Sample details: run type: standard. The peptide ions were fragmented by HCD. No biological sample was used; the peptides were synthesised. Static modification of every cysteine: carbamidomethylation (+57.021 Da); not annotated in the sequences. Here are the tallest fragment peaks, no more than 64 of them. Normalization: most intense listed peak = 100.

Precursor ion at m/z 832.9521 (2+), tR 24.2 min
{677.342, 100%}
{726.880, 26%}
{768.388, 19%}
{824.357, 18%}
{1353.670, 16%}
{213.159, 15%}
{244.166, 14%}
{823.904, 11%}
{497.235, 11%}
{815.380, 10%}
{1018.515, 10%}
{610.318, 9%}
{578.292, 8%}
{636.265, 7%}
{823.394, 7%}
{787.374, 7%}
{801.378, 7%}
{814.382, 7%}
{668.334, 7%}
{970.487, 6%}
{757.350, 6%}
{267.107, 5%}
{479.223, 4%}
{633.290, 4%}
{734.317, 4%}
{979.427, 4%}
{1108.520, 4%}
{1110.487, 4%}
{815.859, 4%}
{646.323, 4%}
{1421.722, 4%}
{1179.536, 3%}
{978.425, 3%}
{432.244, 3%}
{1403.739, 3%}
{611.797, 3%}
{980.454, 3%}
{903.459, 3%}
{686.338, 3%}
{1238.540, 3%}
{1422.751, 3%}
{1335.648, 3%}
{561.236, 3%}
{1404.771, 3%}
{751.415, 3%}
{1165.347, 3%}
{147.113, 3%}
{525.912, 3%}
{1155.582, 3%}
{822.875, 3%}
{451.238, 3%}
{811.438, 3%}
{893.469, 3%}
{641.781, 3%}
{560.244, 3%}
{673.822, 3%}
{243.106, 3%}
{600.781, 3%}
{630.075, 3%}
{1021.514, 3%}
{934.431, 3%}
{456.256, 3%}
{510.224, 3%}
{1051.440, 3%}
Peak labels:
  147.113 y1 +K
  244.166 y2 +P
  432.244 y4 +ST
  1018.515 y11
  1155.582 y12 +H
  578.292 y12²⁺
  1353.670 y14 +PT
  677.342 y14²⁺
  726.880 y15²⁺ +V
  213.159 b2 +LV
  668.334 y14-H2O²⁺
  1403.739 b15-H2O
First choice: LVVPTHGNSSAAVSTPK, strong
Formula: C72H121N21O24
Monoisotopic mass: 1663.8893 Da
Precursor error: +0.2 ppm
Matched intensity: 45%
Measured neutral mass: 1663.890 Da
Stretches of unproven order: L1-V2, P4-T5, G7-V13, S14-T15